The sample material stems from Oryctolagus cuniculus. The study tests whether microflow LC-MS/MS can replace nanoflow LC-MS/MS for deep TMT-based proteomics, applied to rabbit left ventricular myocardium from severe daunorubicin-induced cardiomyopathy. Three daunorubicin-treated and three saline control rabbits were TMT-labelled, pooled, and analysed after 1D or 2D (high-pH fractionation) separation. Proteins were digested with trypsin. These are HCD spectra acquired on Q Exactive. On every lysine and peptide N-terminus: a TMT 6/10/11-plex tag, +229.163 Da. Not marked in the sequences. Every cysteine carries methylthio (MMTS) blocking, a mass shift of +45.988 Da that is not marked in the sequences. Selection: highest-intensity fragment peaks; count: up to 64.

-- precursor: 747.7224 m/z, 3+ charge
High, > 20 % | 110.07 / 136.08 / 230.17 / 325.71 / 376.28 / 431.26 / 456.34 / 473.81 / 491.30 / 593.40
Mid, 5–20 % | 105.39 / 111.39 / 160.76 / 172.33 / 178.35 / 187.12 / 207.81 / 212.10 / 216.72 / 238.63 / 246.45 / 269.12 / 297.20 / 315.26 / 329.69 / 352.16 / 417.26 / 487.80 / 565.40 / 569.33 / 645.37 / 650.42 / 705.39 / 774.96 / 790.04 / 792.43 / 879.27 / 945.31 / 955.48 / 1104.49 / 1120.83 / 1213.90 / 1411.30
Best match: LIHGPNLYCYSDVDK (99%)
Modified residues: only the fixed ones | Elemental formula: C95[13C]8H159N21[15N]2O28S2 | Theoretical neutral mass: 2240.1375 Da | Cleavages seen: 10 of 14 | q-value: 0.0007 | From protein: Hemopexin (TRIM3, G1TVS4) | Location: 425-439 | Protein's organism: Oryctolagus cuniculus | Observed mass: 2240.145 Da | Order taken from the database: L1-I2, P5-N6, C9-Y10, D12-V13
Annotated peaks:
110.07 Imm-H
136.08 Imm-Y
212.10 int. PN
230.17 whole tag
269.12 int. GPN
297.20 b3²⁺
315.26 a1
325.71 b4²⁺
376.28 y1
431.26 b6²⁺
456.34 b2
487.80 b7²⁺
491.30 y2
565.40 a3
569.33 b8²⁺
593.40 b3
650.42 b4
705.39 y4
792.43 y5
1104.49 y7